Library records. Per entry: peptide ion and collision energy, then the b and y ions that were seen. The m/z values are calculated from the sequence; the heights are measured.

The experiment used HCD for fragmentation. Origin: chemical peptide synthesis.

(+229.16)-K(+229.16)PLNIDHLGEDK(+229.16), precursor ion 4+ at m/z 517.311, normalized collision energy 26
(294.218 14.0) [b1^2+]
(310.676 1.0) [y3^2+]
(376.276 14.0) [y1]
(395.729 15.0) [y5^2+]
(399.286 2.0) [b3^2+]
(426.264 59.0) [b7^3+]
(456.308 7.0) [b4^2+]
(463.959 21.0) [b8^3+]
(482.966 13.0) [b9^3+]
(491.303 18.0) [y2]
(525.980 13.0) [b10^3+]
(564.322 7.0) [b11^3+]
(570.363 90.0) [b6^2+]
(587.428 2.0) [b1]
(620.345 15.0) [y3]
(638.893 59.0) [b7^2+]
(677.367 100.0) [y4]
(740.404 7.0) [y11^2+]
(790.451 13.0) [y5]
(1139.719 2.0) [b6]

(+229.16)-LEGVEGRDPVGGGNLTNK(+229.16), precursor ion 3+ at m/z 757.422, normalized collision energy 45
(343.254 62.0) [b1]
(376.276 95.0) [y1]
(472.297 50.0) [b2]
(485.780 15.0) [b7^2+]
(490.319 36.0) [y2]
(529.318 69.0) [b3]
(543.293 23.0) [b8^2+]
(591.366 36.0) [y3]
(628.387 59.0) [b4]
(704.450 9.0) [y4]
(757.418 70.0) [y13^2+]
(814.451 24.0) [b6]
(840.449 100.0) [b15^2+]
(932.536 16.0) [y7]
(970.552 8.0) [b7]
(989.558 29.0) [y8]
(1085.579 16.0) [b8]
(1185.679 15.0) [y10]

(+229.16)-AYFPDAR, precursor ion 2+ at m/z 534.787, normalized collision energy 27
(175.119 4.0) [y1]
(246.156 100.0) [y2]
(301.207 4.0) [b1]
(464.271 3.0) [b2]
(611.339 5.0) [b3]
(823.419 29.0) [b5]

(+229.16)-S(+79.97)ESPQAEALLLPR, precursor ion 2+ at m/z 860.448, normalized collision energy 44
(175.119 87.0) [y1]
(272.172 100.0) [y2]
(385.256 24.0) [y3]
(397.169 28.0) [b1]
(611.424 10.0) [y5]
(613.243 19.0) [b3]
(682.461 43.0) [y6]
(838.355 11.0) [b5]
(882.541 17.0) [y8]
(909.392 5.0) [b6]
(1010.599 4.0) [y9]
(1038.434 4.0) [b7]
(1107.652 25.0) [y10]
(1109.471 5.0) [b8]
(1194.684 15.0) [y11]
(1323.727 4.0) [y12]

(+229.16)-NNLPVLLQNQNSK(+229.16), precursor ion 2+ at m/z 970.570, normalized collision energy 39
(344.213 34.0) [b1]
(376.276 17.0) [y1]
(458.256 100.0) [b2]
(463.308 18.0) [y2]
(571.340 59.0) [b3]
(577.351 14.0) [y3]
(668.393 8.0) [b4]
(705.409 9.0) [y4]
(767.461 17.0) [b5]
(819.452 13.0) [y5]
(880.545 12.0) [b6]
(947.511 9.0) [y6]
(993.629 5.0) [b7]
(1060.595 7.0) [y7]
(1121.688 1.0) [b8]
(1173.679 5.0) [y8]
(1369.800 7.0) [y10]

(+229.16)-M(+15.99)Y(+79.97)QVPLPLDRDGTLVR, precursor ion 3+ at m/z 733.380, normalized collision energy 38
(175.119 100.0) [y1]
(274.187 5.0) [y2]
(377.206 5.0) [b1]
(387.271 5.0) [y3]
(408.738 74.0) [y7^2+]
(466.251 7.0) [y8^2+]
(488.319 4.0) [y4]
(545.341 64.0) [y5]
(571.320 42.0) [y10^2+]
(620.235 3.0) [b2]
(627.862 3.0) [y11^2+]
(660.367 16.0) [y6]
(676.388 50.0) [y12^2+]
(725.922 6.0) [y13^2+]
(748.294 20.0) [b3]
(789.952 4.0) [y14^2+]
(816.469 7.0) [y7]
(847.362 21.0) [b4]
(911.467 8.0) [y15^2+]
(931.496 11.0) [y8]
(1141.632 4.0) [y10]
(1351.769 3.0) [y12]

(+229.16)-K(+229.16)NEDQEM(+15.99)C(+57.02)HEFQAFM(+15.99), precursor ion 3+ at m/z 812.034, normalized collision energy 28
(166.053 100.0) [y1]
(313.122 93.4) [y2]
(384.159 26.7) [y3]
(415.760 13.3) [b3^2+]
(473.274 80.0) [b4^2+]
(512.217 13.3) [y4]
(537.303 6.7) [b5^2+]
(587.428 6.7) [b1]
(601.825 20.0) [b6^2+]
(659.286 13.3) [y5]
(755.358 20.0) [b8^2+]
(823.887 40.0) [b9^2+]
(888.408 60.0) [b10^2+]
(945.541 6.7) [b4]
(961.943 33.3) [b11^2+]
(1025.972 46.7) [b12^2+]
(1061.490 46.7) [b13^2+]
(1135.025 20.0) [b14^2+]

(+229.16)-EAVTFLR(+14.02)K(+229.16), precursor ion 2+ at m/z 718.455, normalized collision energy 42
(359.213 89.0) [b1]
(376.276 100.0) [y1]
(403.776 3.0) [y4^2+]
(430.250 90.0) [b2]
(529.318 55.0) [b3]
(530.821 5.0) [b7^2+]
(539.353 15.0) [y7^2+]
(546.393 4.0) [y2]
(630.366 55.0) [b4]
(659.477 4.0) [y3]
(777.434 49.0) [b5]
(806.545 6.0) [y4]
(890.518 31.0) [b6]
(907.593 16.0) [y5]
(1006.661 11.0) [y6]
(1077.698 26.0) [y7]

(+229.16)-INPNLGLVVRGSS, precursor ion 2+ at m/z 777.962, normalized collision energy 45
(106.050 2.0) [y1]
(193.082 2.0) [y2]
(343.254 100.0) [b1]
(406.204 15.0) [y4]
(457.297 83.0) [b2]
(505.273 12.0) [y5]
(554.350 6.0) [b3]
(604.341 8.0) [y6]
(653.414 2.0) [b10^2+]
(668.393 31.0) [b4]
(717.425 5.0) [y7]
(774.447 12.0) [y8]
(781.477 9.0) [b5]
(838.498 43.0) [b6]
(887.531 7.0) [y9]
(951.582 16.0) [b7]
(1001.574 5.0) [y10]
(1050.651 2.0) [b8]
(1098.627 20.0) [y11]
(1212.670 10.0) [y12]

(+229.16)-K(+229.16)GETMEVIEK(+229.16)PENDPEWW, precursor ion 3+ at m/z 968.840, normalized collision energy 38
(205.097 10.0) [y1]
(294.218 1.0) [b1^2+]
(322.728 2.0) [b2^2+]
(387.250 16.0) [b3^2+]
(391.176 18.0) [y2]
(437.774 18.0) [b4^2+]
(503.294 20.0) [b5^2+]
(567.815 100.0) [b6^2+]
(587.428 16.0) [b1]
(617.349 45.0) [b7^2+]
(644.450 3.0) [b2]
(673.891 14.0) [b8^2+]
(738.413 11.0) [b9^2+]
(773.492 9.0) [b3]
(874.540 5.0) [b4]
(917.042 35.0) [b10^2+]
(1005.580 6.0) [b5]
(1030.089 6.0) [b12^2+]
(1072.437 2.0) [y8]
(1087.111 7.0) [b13^2+]
(1134.623 19.0) [b6]
(1144.624 25.0) [b14^2+]
(1193.151 1.0) [b15^2+]
(1233.691 12.0) [b7]
(1257.672 5.0) [b16^2+]
(1346.775 7.0) [b8]
(1475.818 9.0) [b9]

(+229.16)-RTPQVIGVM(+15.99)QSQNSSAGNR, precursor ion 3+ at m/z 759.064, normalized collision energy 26
(175.119 27.0) [y1]
(193.639 2.0) [b1^2+]
(244.163 3.0) [b2^2+]
(289.162 4.0) [y2]
(292.690 5.0) [b3^2+]
(346.183 18.0) [y3]
(356.719 46.0) [b4^2+]
(386.271 11.0) [b1]
(406.253 53.0) [b5^2+]
(417.220 19.0) [y4]
(462.795 43.0) [b6^2+]
(487.319 5.0) [b2]
(491.306 100.0) [b7^2+]
(504.252 24.0) [y5]
(524.742 1.0) [y10^2+]
(540.840 65.0) [b8^2+]
(584.372 4.0) [b3]
(591.284 34.0) [y6]
(598.260 3.0) [y11^2+]
(614.358 20.0) [b9^2+]
(678.387 12.0) [b10^2+]
(705.327 54.0) [y7]
(712.430 19.0) [b4]
(721.903 7.0) [b11^2+]
(785.932 3.0) [b12^2+]
(811.499 32.0) [b5]
(833.386 38.0) [y8]
(842.954 4.0) [b13^2+]
(846.410 1.0) [y16^2+]
(920.418 75.0) [y9]
(924.583 19.0) [b6]
(981.604 36.0) [b7]
(1048.477 45.0) [y10]
(1051.036 3.0) [b18^2+]
(1080.673 17.0) [b8]
(1195.512 9.0) [y11]
(1227.708 3.0) [b9]
(1351.602 6.0) [y13]
(1464.686 2.0) [y14]

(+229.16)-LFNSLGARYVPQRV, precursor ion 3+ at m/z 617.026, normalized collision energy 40
(118.086 4.3) [y1]
(250.153 8.5) [y4^2+]
(274.187 8.5) [y2]
(343.254 100.0) [b1]
(381.219 2.1) [y6^2+]
(490.323 34.0) [b2]
(499.299 87.3) [y4]
(544.824 57.5) [b8^2+]
(579.841 4.3) [y10^2+]
(598.367 21.3) [y5]
(604.366 57.5) [b3]
(623.357 4.3) [y11^2+]
(626.356 51.1) [b9^2+]
(675.890 61.7) [b10^2+]
(680.378 6.4) [y12^2+]
(691.398 76.6) [b4]
(724.417 6.4) [b11^2+]
(753.912 17.0) [y13^2+]
(761.430 46.8) [y6]
(788.446 34.0) [b12^2+]
(804.482 14.9) [b5]
(861.503 19.2) [b6]
(932.540 6.4) [b7]